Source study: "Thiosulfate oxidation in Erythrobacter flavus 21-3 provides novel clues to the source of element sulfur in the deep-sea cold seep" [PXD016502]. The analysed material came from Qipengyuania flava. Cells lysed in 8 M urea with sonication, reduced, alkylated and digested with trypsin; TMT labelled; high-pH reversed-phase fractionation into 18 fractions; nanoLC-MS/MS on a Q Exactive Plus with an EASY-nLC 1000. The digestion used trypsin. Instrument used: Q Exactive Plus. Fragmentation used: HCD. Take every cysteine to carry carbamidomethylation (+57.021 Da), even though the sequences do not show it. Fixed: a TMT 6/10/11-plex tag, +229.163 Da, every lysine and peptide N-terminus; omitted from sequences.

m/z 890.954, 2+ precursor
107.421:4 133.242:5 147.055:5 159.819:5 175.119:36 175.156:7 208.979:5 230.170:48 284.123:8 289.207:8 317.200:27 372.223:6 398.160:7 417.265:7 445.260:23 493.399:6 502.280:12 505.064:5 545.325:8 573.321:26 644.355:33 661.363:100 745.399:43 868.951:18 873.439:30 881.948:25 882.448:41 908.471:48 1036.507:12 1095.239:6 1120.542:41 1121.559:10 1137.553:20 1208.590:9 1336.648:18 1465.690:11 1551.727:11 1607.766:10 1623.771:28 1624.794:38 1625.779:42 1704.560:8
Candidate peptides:
1) SQGAATYPDANSTLR, probability 0.99
Elemental formula: C72[13C]4H122N21[15N]O27; Backbone bonds with an ion: 9 of 14; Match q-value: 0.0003; Neutral mass: 1779.893 Da
Assignments:
  175.119 y_1
  230.170 intact tag
  284.123 int PDA
  289.207 a_1
  317.200 b_1
  372.223 y_3-NH3
  417.265 a_2
  445.260 b_2
  502.280 b_3
  545.325 a_4
  573.321 b_4
  644.355 b_5
  661.363 y_6
  745.399 b_6
  873.439 y_8
  881.948 parent-H2O 2+
  882.448 parent-NH3 2+
  908.471 b_7
  1036.507 y_9
  1120.542 b_9
  1137.553 y_10
  1208.590 y_11
  1336.648 y_13